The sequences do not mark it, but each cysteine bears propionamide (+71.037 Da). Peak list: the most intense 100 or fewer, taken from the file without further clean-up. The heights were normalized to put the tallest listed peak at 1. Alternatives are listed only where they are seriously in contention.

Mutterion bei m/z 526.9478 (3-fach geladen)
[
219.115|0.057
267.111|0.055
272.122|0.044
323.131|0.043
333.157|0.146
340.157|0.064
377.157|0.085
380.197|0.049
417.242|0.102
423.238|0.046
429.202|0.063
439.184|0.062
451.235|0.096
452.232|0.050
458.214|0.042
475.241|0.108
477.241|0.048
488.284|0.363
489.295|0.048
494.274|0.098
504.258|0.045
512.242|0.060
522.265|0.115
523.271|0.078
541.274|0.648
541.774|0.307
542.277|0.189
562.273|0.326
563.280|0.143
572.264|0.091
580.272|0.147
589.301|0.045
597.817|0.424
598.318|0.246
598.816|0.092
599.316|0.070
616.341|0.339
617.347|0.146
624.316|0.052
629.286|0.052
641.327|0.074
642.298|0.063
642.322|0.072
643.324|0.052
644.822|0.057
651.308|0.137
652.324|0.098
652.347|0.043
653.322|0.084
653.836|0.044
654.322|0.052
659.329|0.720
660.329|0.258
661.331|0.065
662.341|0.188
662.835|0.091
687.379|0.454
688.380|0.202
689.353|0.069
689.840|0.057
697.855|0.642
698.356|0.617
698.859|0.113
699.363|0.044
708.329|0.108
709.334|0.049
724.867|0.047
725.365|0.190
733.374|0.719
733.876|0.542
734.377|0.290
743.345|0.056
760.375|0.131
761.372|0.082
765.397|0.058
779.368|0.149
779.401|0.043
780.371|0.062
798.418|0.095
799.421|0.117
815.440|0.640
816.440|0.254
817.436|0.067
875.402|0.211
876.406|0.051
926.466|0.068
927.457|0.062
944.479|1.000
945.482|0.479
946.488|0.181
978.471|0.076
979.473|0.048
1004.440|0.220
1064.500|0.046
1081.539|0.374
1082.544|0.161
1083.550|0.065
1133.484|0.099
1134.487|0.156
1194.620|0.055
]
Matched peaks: 417.242 y3, 488.284 y4, 616.341 y5, 687.379 y6, 815.440 y7, 944.479 y8, 1081.539 y9, 541.274 y9++, 1194.620 y10, 597.817 y10++, 662.341 y11++, 697.855 y12++, 733.374 y13++, 798.418 y7-NH3, 926.466 y8-H2O, 927.457 y8-NH3, 1064.500 y9-NH3, 589.301 y10-NH3++, 724.867 y13-NH3++, 267.111 internal HE, 272.122 internal AAE, 541.774 y9++ isotope, 542.277 y9++ 2nd isotope, 598.318 y10++ isotope, 598.816 y10++ 2nd isotope, 599.316 y10++ 3rd isotope, 617.347 y5 isotope, 688.380 y6 isotope, 698.356 y12++ isotope, 698.859 y12++ 2nd isotope, 699.363 y12++ 3rd isotope, 733.876 y13++ isotope, 734.377 y13++ 2nd isotope, 816.440 y7 isotope, 817.436 y7 2nd isotope, 945.482 y8 isotope, 946.488 y8 2nd isotope, 1082.544 y9 isotope, 1083.550 y9 2nd isotope
Sequence: LAAELHEQAQALER
ID confidence: almost certain, 99%
Next best: none
Modified residues: none | Theoretical neutral mass: 1577.8162 Da | Error: +3.4 ppm | Share of listed intensity explained: 63% | Backbone bonds with an ion: 11 of 13 | Protein: Myosin-7B (MYH7B, A7E2Y1) | Location: 1712-1725 | Organism: Homo sapiens | Precursor neutral mass: 1577.822 Da
Probable co-eluting peptide: FANIEEDTPSYHR (3+), giving 219.115 b2, 333.157 b3, 475.241 y3, 562.273 y4, 659.329 y5, 760.375 y6, 875.402 y7, 1004.440 y8, 1133.484 y9

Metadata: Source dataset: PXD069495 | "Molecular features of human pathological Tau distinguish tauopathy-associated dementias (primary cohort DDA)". Biological source: Homo sapiens. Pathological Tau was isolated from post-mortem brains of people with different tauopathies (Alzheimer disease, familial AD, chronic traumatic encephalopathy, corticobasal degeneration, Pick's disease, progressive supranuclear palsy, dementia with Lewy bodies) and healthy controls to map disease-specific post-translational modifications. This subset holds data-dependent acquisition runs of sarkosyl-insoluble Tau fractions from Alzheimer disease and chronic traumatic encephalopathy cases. Sample conditions: material: cerebral cortex; clinical group: Alzheimer disease; extract: sarkosyl-insoluble fraction. Proteins were subjected to digestion with trypsin. MS instrument: timsTOF Pro.